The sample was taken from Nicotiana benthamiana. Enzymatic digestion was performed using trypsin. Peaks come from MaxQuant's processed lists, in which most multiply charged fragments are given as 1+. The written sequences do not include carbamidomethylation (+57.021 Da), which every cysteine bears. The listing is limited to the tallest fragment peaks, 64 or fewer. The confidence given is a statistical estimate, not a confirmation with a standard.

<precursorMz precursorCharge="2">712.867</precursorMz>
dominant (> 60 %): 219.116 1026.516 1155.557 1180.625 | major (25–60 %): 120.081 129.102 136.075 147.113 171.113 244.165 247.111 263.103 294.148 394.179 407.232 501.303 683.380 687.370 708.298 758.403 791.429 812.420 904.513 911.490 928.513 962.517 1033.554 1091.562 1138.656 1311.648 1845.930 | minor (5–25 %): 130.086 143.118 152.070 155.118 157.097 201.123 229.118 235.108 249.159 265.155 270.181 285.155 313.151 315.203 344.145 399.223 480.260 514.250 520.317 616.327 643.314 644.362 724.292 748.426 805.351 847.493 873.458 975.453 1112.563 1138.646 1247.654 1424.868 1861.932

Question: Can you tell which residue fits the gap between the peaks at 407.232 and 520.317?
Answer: They sit 113.085 apart, and that matches leucine or isoleucine (L/I) (residue mass 113.084).

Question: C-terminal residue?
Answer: K, that is, lysine.

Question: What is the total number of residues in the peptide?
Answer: Length: 12 residues.

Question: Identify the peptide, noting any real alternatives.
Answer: LGVEDVEYLLM[Oxidation]K, probability 99%

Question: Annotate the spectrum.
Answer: y(9) = 1155.557; y(8) = 1026.516; y(6) = 812.420; y(1)-H2O = 129.102; b(2) = 171.113; y(9)-CH4SO = 1091.562; y(5) = 683.380; Y immonium = 136.075; y(7) = 911.490; y(11) = 1311.648; y(8)-CH4SO = 962.517; y(3) = 407.232; y(1) = 147.113; y(2) = 294.148; b(3) = 270.181; y(4) = 520.317; y(11)-CH4SO = 1247.654; a(2) = 143.118; y(6)-CH4SO = 748.426; b(4) = 399.223; y(1)-NH3 = 130.086; int. VED = 344.145; b(5) = 514.250; y(7)-CH4SO = 847.493